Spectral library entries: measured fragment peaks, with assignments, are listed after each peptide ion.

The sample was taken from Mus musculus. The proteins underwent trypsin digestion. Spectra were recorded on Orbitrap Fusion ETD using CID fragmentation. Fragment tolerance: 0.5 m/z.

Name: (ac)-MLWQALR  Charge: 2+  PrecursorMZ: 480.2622
145.1:0.056
173.1:0.349
175.1:0.160 y1
258.1:0.039
286.2:0.327
287.1:0.036 b2
288.2:0.415 y2
289.2:0.046
298.2:0.037
316.2:0.031
345.2:0.035
359.3:0.472 y3
360.3:0.057 y3 13C
373.2:0.267
374.1:0.038
379.5:0.017
394.4:0.059
437.9:0.036
441.0:0.019
445.4:0.034
449.9:0.109
453.4:0.044
454.3:0.031
458.1:0.018
458.8:0.330
459.5:0.234
462.3:0.059
463.2:0.037
464.2:0.020
466.5:0.025
467.7:0.022
469.1:0.061
470.4:0.115
471.4:1.000 p-H2O 2+
472.4:0.310
473.5:0.095
488.2:0.092
489.2:0.023
525.4:0.037
540.3:0.030
573.2:0.023
581.0:0.017
584.3:0.024 b4-NH3
587.4:0.405
588.4:0.091
599.0:0.116
601.3:0.348 b4
602.3:0.078 b4 13C
626.1:0.035
656.3:0.017
668.4:0.016
669.6:0.019
671.7:0.033
672.4:0.398 b5
673.4:0.120 y5
674.5:0.757
675.4:0.197
676.4:0.017
769.5:0.027 y6-NH3
784.8:0.023
785.5:0.295 b6
786.5:0.112 y6
787.5:0.932
788.5:0.330
ID confidence: 99%

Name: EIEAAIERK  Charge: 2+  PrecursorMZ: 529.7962
214.2:0.038
258.2:0.181
260.2:0.117
361.2:0.673
362.2:0.098
372.1:0.198 b3
401.4:0.040
423.9:0.046
432.3:0.721 y3
433.4:0.126 y3 13C
442.6:0.046
443.2:0.793 b4
444.1:0.103 b4 13C
450.9:0.271
464.3:0.051
473.3:0.151
490.9:0.046
494.9:0.087
497.3:0.040
498.1:0.045
499.1:0.041
500.1:0.081
508.6:0.430
512.5:0.120
514.4:0.472 b5
515.3:0.073 b5 13C
517.5:0.052
518.5:0.109
519.7:0.074
520.8:0.675 p-H2O 2+
521.4:0.601
522.7:0.063
523.8:0.057
538.6:0.047
545.4:0.389 y4
546.4:0.084 y4 13C
594.5:0.060
610.2:0.040
616.5:1.000 y5
617.5:0.226 y5 13C
627.3:0.658 b6
628.3:0.152 b6 13C
644.3:0.161
686.2:0.049
687.5:0.338 y6
688.6:0.075 y6 13C
694.9:0.097
698.4:0.618
699.3:0.211
700.5:0.044
708.0:0.038
743.5:0.042
799.4:0.143 y7-NH3
800.3:0.051 y7-NH3 13C
801.5:0.575
802.6:0.172
846.5:0.079
872.5:0.058
883.6:0.053
894.5:0.123 b8-H2O
895.5:0.039
900.6:0.147
901.6:0.060
912.5:0.064 b8
ID confidence: 95%